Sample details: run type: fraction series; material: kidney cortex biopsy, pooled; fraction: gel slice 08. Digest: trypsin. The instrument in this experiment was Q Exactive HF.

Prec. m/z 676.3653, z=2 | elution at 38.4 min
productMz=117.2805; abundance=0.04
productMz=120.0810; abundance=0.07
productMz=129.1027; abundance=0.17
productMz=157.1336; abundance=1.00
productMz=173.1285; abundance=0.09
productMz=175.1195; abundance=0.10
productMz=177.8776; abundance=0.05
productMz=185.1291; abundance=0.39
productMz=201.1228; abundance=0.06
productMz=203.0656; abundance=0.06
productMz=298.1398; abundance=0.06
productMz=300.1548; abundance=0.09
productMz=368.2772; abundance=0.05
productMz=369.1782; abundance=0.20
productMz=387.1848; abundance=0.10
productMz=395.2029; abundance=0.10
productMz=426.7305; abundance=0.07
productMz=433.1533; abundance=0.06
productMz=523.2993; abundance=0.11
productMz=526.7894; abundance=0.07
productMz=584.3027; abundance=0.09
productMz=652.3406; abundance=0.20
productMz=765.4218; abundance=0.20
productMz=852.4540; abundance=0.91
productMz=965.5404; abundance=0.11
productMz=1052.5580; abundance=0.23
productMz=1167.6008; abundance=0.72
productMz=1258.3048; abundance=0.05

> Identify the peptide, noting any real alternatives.
1. AIDSLSIEKGYR | very high, 99%

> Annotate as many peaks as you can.
a2 157.1336, y7 852.4540, y10 1167.6008, b2 185.1291, y9 1052.5580, y6 765.4218, b4-H2O 369.1782, y5 652.3406, y8 965.5404, y4 523.2993, y3 395.2029, y1 175.1195, b4 387.1848, y10++ 584.3027, internal SL-CO 173.1285, b3 300.1548, y9++ 526.7894, y7++ 426.7305, internal DS 203.0656, internal SL 201.1228

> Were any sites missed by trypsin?
Uncut after K9; total 1.

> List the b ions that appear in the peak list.
b2, b3 and b4.

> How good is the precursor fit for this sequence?
m/z calculated: 676.3644. Resulting error: +1.3 ppm.